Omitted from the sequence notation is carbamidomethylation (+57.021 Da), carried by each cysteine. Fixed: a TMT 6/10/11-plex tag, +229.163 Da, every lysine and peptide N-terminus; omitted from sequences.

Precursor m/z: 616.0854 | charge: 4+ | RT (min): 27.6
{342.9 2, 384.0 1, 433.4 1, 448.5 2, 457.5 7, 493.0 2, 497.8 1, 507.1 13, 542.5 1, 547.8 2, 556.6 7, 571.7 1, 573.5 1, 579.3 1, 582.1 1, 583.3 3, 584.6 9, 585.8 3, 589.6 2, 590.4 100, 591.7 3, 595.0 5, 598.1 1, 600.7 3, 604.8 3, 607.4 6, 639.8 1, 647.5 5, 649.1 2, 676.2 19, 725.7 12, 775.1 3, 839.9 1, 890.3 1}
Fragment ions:
| m/z | ion |
|---|---|
| 583.3 | y8^2+ |
| 647.5 | y10^2+ |
| 676.2 | y11^2+ |
| 725.7 | y12^2+ |
| 775.1 | y13^2+ |
| 457.5 | b6^2+ |
| 507.1 | b7^2+ |
| 556.6 | b8^2+ |
| 584.6 | b9^2+ |
Assignment: SQHTTEVVGGAPQHEQIGK
Conf.: high, 99%
Other candidates: n/a
Calculated monoisotopic mass: 2460.3127 Da | Precursor error: -0.1 ppm | Explained intensity: 34% | Cleavages seen: 5 of 18 | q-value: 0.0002 | Protein: Integrin alpha-4 (ITGA4, P13612) | Position in protein: 262-280 | Taxon: Homo sapiens

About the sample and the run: The sample under study is from Homo sapiens. Sample conditions: run type: fraction series; material: hiPSC-derived pancreatic endocrine cells and adult pancreatic islets (mixed in TMT pool); extract: basic pH reversed-phase peptide fraction. Proteins were proteolysed with trypsin. These are CID spectra acquired on Orbitrap Fusion. Expect fragment mass errors of up to 0.5 m/z.